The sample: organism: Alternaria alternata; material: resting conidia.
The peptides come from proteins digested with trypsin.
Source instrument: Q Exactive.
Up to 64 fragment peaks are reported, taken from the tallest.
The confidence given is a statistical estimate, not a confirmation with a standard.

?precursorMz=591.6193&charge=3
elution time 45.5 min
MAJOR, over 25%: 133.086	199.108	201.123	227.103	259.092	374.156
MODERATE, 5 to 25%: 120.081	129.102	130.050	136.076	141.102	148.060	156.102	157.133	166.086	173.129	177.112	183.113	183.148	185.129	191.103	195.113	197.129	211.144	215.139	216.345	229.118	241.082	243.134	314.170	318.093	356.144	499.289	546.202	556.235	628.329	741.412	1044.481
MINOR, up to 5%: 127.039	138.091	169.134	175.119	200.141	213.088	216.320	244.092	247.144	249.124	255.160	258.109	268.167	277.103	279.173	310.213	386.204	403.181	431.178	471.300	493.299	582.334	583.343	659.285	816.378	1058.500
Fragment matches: 130.050 = y1-H2O, 148.060 = y1, 201.123 = a2, 229.118 = b2, 258.109 = internal-AGE, 259.092 = y2-H2O, 277.103 = y2, 318.093 = internal-SDD, 356.144 = y3-H2O, 374.156 = y3, 386.204 = internal-KAGE, 403.181 = a4, 431.178 = b4, 546.202 = b5, 659.285 = b6, 1044.481 = b10
Rank 1: DISDDIKAGEIEIPEE
P(correct): 0.99
Precursor error: -0.2 ppm
Explained intensity: 41%
Bond coverage: 8 of 15
Protein match: 60S ribosomal protein L12 (AA0117_g1226, A0A177DYG5)
Protein positions: 150-165